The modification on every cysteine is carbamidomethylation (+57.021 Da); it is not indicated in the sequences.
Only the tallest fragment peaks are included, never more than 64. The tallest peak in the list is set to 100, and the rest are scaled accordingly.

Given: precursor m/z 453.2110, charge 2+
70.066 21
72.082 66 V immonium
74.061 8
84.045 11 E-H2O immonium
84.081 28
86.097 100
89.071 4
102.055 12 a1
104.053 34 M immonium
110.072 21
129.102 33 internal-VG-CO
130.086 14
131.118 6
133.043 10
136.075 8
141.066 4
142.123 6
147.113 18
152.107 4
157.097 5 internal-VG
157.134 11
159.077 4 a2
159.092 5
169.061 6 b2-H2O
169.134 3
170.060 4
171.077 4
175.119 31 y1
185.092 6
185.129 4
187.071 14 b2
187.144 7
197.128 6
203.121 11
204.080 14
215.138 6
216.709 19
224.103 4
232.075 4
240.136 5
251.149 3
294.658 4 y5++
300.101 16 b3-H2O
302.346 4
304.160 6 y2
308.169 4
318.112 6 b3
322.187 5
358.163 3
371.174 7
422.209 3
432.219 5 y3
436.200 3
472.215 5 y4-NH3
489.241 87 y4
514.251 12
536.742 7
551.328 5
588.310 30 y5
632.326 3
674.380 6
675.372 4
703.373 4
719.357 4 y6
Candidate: EGMVGQER
Estimated confidence: 99%
Close rivals: n/a
Calculated mass: 904.4073 Da | Intensity explained: 46% | Cleavages seen: 6 of 7 | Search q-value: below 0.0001 | Protein match: RuvB-like helicase (QR46_1367, A0A132NX41) | Precursor neutral mass: 904.407 Da | Residues the ladder does not order: E1-G2

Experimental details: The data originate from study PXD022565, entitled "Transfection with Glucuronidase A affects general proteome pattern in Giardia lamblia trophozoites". Source species: Giardia duodenalis assemblage B. Recorded for this sample: strain: WBC6; material: trophozoites; genotype: wild type (untransfected); medium: modified TYI-S-33. Cleaved with trypsin. Instrument = Q Exactive HF; fragmentation = HCD.